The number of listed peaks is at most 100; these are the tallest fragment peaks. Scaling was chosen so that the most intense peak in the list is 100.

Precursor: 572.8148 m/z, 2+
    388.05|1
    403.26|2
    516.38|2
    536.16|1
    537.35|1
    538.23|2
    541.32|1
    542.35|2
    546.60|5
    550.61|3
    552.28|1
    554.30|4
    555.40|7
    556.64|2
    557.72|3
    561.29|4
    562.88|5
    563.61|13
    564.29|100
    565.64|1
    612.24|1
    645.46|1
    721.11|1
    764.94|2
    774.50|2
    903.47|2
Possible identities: {"QLEEEIK[Carbamidomethyl]AK": "70%", "QLEEEIKAK[Carbamidomethyl]": "5%", "something else": "25%"}
The site of the modification is ambiguous.
Observed mass: 1143.615 Da
Matched peaks, assuming the first: 403.26: y3, 516.38: y4, 564.29: precursor-H2O++, 903.47: y7

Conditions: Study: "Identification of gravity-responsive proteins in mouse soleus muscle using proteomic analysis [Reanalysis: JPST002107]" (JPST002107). Sample: Mus musculus. Enzymatic digestion was performed using trypsin. The measurements used LTQ Orbitrap Elite as the mass spectrometer and CID for fragmentation. Low-resolution MS/MS; allow 0.5 m/z on fragment masses.